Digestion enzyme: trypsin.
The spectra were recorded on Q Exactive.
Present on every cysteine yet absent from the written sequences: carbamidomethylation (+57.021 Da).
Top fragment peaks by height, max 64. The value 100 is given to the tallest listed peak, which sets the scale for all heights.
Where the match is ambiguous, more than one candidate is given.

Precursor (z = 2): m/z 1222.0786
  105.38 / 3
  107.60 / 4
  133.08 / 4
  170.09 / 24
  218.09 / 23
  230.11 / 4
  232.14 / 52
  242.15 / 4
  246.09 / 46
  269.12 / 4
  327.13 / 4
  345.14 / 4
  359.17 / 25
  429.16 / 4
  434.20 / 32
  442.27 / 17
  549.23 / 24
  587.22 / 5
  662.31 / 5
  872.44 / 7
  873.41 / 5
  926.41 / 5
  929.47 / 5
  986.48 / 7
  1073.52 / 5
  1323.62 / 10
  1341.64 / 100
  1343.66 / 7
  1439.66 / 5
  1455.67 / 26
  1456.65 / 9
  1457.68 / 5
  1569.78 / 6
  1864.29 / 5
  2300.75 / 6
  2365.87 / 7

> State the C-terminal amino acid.
Arginine (R)

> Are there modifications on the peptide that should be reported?
No, none.

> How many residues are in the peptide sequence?
The peptide is 24 residues long.

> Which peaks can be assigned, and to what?
232.14 y2+ +GR, 434.20 y4+ +SD, 549.23 y5+ +D, 662.31 y6+ +L, 872.44 y8+ +PL, 929.47 y9+ +G, 986.48 y10+ +G, 1073.52 y11+ +S, 1341.64 y14+ +PGN, 1455.67 y15+ +N, 246.09 b2+ +NM, 359.17 b3+ +I, 1457.68 b14+, 1323.62 y14-H2O+, 1439.66 b14-H2O+, 218.09 a2+, 230.11 int(QT), 242.15 int(IQ), 269.12 int(NPG), 327.13 int(QTD-H2O), 345.14 int(QTD)

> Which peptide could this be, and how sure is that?
NMIQTDTAINPGNSGGPLLDSDGR
Posterior probability: 99%

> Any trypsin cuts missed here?
Zero missed sites.